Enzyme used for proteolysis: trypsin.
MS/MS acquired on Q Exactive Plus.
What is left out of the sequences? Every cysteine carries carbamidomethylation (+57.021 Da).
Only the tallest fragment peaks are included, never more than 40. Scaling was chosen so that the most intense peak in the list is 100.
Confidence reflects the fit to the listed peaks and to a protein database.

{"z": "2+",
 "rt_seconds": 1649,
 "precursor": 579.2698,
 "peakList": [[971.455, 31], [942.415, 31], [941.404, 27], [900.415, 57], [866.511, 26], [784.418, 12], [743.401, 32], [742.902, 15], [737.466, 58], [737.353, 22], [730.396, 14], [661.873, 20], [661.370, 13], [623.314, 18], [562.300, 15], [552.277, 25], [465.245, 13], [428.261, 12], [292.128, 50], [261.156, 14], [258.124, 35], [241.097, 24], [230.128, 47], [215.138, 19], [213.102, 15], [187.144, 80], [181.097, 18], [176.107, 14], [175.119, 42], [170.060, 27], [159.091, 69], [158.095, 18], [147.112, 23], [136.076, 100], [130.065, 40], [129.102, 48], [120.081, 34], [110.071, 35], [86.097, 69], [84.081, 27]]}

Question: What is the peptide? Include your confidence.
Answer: WAYNASGFNK (high)

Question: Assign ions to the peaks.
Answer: 147.112 y1, 261.156 y2, 465.245 y4, 552.277 y5, 623.314 y6, 737.353 y7, 900.415 y8, 971.455 y9, 258.124 b2, 129.102 y1-H2O, 230.128 a2, 292.128 int. SGF, 84.081 imm. K-NH3, 120.081 imm. F, 136.076 imm. Y, 159.091 imm. W